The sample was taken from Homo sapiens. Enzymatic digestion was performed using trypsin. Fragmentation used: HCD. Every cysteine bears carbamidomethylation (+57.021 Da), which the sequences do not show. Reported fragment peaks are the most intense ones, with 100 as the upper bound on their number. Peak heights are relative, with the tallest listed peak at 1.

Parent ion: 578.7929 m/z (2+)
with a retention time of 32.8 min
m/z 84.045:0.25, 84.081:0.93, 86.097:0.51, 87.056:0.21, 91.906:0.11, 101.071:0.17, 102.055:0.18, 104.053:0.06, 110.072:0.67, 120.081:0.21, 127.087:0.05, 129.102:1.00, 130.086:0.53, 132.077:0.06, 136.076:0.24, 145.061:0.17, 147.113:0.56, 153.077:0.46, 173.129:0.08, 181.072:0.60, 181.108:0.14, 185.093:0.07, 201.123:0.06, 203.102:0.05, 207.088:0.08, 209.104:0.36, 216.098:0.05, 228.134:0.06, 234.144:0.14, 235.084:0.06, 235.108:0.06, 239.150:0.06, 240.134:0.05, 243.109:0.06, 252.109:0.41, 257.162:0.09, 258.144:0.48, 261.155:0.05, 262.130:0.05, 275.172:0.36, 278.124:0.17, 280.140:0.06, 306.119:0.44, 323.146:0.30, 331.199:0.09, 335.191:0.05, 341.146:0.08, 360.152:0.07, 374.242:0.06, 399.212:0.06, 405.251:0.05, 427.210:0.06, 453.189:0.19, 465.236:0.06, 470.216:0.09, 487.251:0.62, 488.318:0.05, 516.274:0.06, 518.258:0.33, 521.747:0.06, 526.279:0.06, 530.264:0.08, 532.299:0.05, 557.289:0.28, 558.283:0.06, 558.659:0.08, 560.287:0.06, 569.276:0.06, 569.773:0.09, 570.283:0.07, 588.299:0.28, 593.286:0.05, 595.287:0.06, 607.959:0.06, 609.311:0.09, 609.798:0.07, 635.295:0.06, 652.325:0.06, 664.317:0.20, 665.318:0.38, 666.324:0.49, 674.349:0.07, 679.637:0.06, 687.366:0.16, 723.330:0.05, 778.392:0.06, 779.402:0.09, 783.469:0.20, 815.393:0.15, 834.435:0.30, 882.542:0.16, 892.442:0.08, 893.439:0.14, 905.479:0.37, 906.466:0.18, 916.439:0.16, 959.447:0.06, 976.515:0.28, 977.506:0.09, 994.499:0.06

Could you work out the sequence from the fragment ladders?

A neutral mass of 1155.571 Da follows from the precursor at m/z 578.7929 with charge 2+.

y-ion ladder, read starting at the C-terminus, from H2O plus a proton (19.018):
y1 147.113: +128.095 = K
y2 275.172: +128.059 = Q
y4 487.251: +212.079 = a gap that fits D + P (order open)
y5 588.299: +101.048 = T
y6 687.366: +99.067 = V
y7 834.435: +147.069 = F
y8 905.479: +71.044 = A
y9 976.515: +71.036 = A
Gap from the last y ion to MH+: 180.06 = H with the terminal +43.01

b series, reading in from the N-terminus, initial value a proton (1.007):
b1 181.072: +180.065 = H with the terminal +43.01
b2 252.109: +71.037 = A
b3 323.146: +71.037 = A
b4 470.216: +147.070 = F

Reading, N- to C-terminus: (+43.01)-HAAFVT[212.079 Da]QK (unresolved stretches are given as masses).

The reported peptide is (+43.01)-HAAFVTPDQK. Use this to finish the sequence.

- PD: calculated 212.080, observed 212.079
Peptide mass: 1155.567 Da (calculated).

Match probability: 99%
Ion assignments: [(84.045, "Q-NH3 immonium"), (84.081, "K-NH3 immonium"), (101.071, "Q immonium"), (110.072, "H immonium"), (120.081, "F immonium"), (129.102, "y(1)-H2O"), (130.086, "y(1)-NH3"), (147.113, "y(1)"), (153.077, "a(1)"), (181.072, "b(1)"), (252.109, "b(2)"), (257.162, "y(2)-H2O"), (258.144, "y(2)-NH3"), (275.172, "y(2)"), (323.146, "b(3)"), (341.146, "internal PDQ"), (470.216, "b(4)"), (487.251, "y(4)"), (570.283, "parent-NH3++"), (588.299, "y(5)"), (652.325, "b(6)-H2O"), (687.366, "y(6)"), (834.435, "y(7)"), (905.479, "y(8)"), (976.515, "y(9)")]